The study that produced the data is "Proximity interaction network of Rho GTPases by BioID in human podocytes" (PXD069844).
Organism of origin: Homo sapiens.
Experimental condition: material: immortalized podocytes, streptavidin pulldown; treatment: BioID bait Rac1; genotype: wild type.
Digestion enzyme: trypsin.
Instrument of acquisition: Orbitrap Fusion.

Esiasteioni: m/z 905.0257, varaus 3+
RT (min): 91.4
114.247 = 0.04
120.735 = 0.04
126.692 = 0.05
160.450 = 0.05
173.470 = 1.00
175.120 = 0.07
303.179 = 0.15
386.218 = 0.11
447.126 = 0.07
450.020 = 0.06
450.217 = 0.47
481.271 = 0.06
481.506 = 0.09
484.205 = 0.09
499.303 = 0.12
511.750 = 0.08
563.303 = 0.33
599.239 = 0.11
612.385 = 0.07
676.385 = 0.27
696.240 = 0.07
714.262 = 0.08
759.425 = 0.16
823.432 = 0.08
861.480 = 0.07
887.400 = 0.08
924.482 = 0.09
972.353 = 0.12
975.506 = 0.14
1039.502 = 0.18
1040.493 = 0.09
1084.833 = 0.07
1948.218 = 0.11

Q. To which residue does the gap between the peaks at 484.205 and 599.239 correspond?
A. Subtraction gives 115.034, which matches the residue mass of aspartate (D) (115.027).

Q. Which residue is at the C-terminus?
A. Arginine, symbol R.

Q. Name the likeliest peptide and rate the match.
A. [Gln->pyro-Glu]-QKDEDDEEEEDDDVDTM[Oxidation]LIM[Oxidation]QR
Conf.: very strong

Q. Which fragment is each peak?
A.
450.217	y(3)
563.303	y(4)
676.385	y(5)
1039.502	y(8)
759.425	y(6)-CH4SO
303.179	y(2)
975.506	y(8)-CH4SO
972.353	b(8)
499.303	y(4)-CH4SO
386.218	y(3)-CH4SO
599.239	b(5)
924.482	y(7)
484.205	b(4)
823.432	y(6)
714.262	b(6)
511.750	y(8)-NH3^2+
612.385	y(5)-CH4SO
175.120	y(1)
696.240	b(6)-H2O

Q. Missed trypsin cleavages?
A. It contains 1, located after K2.